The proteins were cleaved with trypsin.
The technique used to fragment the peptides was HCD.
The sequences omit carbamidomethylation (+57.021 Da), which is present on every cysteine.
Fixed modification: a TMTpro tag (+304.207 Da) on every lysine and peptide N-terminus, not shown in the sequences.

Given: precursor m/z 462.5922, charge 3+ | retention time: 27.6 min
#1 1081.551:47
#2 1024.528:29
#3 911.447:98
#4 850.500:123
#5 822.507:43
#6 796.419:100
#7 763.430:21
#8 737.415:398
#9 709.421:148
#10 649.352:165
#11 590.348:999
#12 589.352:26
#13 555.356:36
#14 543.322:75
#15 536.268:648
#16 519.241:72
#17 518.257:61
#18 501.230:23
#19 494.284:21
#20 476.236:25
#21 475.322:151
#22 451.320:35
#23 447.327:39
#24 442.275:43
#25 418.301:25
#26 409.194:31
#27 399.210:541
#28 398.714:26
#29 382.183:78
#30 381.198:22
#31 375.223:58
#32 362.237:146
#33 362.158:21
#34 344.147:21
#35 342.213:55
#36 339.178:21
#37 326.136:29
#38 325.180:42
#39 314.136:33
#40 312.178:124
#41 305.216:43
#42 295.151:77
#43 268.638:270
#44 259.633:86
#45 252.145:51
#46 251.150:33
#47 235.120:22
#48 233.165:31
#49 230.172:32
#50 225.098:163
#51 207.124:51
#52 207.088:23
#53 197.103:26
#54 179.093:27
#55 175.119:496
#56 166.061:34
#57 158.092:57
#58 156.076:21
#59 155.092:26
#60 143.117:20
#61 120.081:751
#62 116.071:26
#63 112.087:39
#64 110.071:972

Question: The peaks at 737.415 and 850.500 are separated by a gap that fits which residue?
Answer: The interval measures 113.085 and matches leucine or isoleucine (L/I), residue mass 113.084.

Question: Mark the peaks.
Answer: imm H (110.071); imm R-NH3 (112.087); imm F (120.081); y1-NH3 (158.092); y1 (175.119); int HS-CO (197.103); int HS-H2O (207.088); int HS (225.098); int LH (251.150); y4-H2O++ (259.633); y4++ (268.638); y2-NH3 (295.151); intact tag (305.216); y2 (312.178); y5++ (325.180); int HSH-H2O (344.147); int HSH (362.158); b1 (362.237); y3-H2O (381.198); y3-NH3 (382.183); y6++ (398.714); y3 (399.210); a2 (447.327); b2 (475.322); b6++ (494.284); y4-H2O (518.257); y4-NH3 (519.241); y4 (536.268); b3 (590.348); y5 (649.352); a4 (709.421); b4 (737.415); y6 (796.419); a5 (822.507); b5 (850.500); y7 (911.447); y8 (1024.528)

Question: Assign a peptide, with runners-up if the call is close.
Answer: GLDFLHSHR, high

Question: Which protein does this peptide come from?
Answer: Cyclin-dependent kinase 6 (CDK6, Q00534), residues 132 to 140.

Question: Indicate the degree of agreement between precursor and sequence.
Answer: The computed m/z is 462.5918; the error is therefore +0.8 ppm.

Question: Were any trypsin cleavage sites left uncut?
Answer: No.

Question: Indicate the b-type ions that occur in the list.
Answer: b1, b2, b3, b4, b5 and b6.